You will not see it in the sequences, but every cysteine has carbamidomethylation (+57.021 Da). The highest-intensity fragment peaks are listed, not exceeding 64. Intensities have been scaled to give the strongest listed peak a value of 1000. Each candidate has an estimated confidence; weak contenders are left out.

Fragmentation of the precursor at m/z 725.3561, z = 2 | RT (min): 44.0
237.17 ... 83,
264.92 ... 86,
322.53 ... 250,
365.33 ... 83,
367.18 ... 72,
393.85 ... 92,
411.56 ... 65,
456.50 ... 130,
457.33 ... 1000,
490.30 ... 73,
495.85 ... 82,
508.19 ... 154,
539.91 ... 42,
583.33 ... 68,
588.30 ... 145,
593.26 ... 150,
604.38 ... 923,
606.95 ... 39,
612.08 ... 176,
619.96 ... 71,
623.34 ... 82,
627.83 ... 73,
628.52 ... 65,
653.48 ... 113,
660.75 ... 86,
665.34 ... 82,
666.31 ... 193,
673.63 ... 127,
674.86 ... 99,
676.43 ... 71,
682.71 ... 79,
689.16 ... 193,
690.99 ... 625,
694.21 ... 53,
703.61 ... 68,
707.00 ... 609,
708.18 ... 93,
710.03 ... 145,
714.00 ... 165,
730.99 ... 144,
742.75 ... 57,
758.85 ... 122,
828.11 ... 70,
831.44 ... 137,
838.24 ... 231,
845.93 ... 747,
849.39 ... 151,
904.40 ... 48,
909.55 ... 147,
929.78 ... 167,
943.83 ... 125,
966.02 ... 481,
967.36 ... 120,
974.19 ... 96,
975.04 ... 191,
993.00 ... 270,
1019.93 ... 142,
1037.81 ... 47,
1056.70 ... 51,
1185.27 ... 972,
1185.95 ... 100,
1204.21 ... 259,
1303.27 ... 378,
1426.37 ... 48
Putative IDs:
- TYFAEFSFPNVK (confidence 99%)
Chemical formula: C71H96N14O19
Calculated mass: 1448.6976 Da
Mass error: +0.0 ppm
Backbone bonds with an ion: 8 of 11
Protein match: Glucokinase (C8U37_10717, A0A2T5ILJ1)
Residues: 282-293
Precursor neutral mass: 1448.698 Da
Residues the ladder does not order: T1-Y2, F3-A4, P9-N10
Matched peaks: 457.33 y4, 1185.27 y10, 604.38 y5, 845.93 b7, 690.99 y6, 1303.27 b11, 993.00 b8, 1204.21 b10, 838.24 y7, 975.04 b8-18, 612.08 b5, 593.26 y10(2+), 758.85 b6, 967.36 y8, 393.85 b3-18, 264.92 b2, 828.11 b7-18

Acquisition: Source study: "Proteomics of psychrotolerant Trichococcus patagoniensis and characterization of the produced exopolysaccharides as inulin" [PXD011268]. The sample is from Trichococcus patagoniensis. Sample details: strain: DSM 18806T; material: cells; treatment: growth at 30 °C; extract: French press lysate, in-gel tryptic digest; fraction: gel slice c. Protease: trypsin. Acquisition details: instrument LTQ Orbitrap, fragmentation CID. MS2 resolution: low (0.5 m/z tolerance).